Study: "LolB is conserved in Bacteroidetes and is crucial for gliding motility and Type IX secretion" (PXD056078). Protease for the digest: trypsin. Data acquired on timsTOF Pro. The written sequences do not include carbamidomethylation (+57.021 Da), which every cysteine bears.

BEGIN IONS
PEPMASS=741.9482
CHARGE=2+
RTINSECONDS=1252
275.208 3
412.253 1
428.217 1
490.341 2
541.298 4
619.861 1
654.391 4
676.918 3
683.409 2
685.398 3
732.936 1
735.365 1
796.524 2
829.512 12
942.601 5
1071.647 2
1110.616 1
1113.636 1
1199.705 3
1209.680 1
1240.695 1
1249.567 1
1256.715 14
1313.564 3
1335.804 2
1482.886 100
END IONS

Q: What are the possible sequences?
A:
#1 IIGQEIPKDTIKK (prob. 99%)

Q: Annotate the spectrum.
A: 275.208 y2+, 829.512 y7+, 942.601 y8+, 1071.647 y9+, 1199.705 y10+, 1256.715 y11+, 685.398 y12++, 412.253 b4+, 541.298 b5+, 654.391 b6+, 619.861 y11-H2O++, 732.936 parent-H2O++, 1482.886 parent+, 428.217 IGQE internal, 683.409 PKDTIK internal

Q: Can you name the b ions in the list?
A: b4, b5 and b6.

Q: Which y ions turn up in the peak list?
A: y2, y7, y8, y9, y10, y11 and y12.